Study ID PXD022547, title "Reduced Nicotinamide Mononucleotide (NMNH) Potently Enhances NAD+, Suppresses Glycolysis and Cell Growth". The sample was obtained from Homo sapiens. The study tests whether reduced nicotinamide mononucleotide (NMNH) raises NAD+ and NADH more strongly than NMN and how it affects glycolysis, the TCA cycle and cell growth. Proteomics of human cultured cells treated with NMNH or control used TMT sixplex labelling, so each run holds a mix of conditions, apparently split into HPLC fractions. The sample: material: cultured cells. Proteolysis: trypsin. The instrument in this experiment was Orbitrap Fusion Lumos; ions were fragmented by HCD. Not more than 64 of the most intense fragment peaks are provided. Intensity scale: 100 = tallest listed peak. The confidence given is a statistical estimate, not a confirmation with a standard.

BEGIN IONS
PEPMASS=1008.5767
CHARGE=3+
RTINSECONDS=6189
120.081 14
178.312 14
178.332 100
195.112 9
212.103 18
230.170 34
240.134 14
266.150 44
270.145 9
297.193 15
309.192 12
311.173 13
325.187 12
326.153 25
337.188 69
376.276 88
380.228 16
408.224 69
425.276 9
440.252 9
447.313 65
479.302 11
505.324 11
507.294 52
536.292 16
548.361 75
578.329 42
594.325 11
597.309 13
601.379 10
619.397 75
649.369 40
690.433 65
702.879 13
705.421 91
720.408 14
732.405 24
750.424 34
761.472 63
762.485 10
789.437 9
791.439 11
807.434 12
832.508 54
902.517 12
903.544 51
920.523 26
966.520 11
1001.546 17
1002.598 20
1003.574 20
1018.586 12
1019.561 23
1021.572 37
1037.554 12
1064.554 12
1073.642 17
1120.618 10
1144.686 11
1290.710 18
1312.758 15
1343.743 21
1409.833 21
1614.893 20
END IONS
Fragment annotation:
ion	m/z
y1	376.276
y2	447.313
y3	548.361
y4	619.397
y5	690.433
y6	761.472
y7	832.508
y8	903.544
y10	1073.642
y11	1144.686
y14	1409.833
y14(2+)	705.421
b6	597.309
b8	807.434
b9	920.523
b10	1021.572
b13	1290.710
b17	1614.893
b8-H2O	789.437
b9-H2O	902.517
PP internal	195.112
PGG internal	212.103
PAA internal	240.134
PPA internal	266.150
TPA internal	270.145
PAAA internal	311.173
PGGL internal	325.187
PPM internal	326.153
PPAA internal	337.188
PPAAA internal	408.224
PLLT internal	425.276
PPAAAV internal	507.294
PPMPL internal	536.292
PPMPLL internal	649.369
cleaved tag	230.170
Best hit: AVTPPMPLLTPATPGGLPPAAAVAAAAATAK(tmt) 99%
Precursor error: -0.3 ppm | Explained intensity: 70% | Backbone bonds with an ion: 16 of 30 | Source protein: Poly(U)-binding-splicing factor PUF60 (PUF60, Q9UHX1) | Residues: 302-332 | Taxon: Homo sapiens | Residues whose order the peaks leave open: A1-M6, P7-L8, P11-T13, P14-L17, P18-A20, A22-V23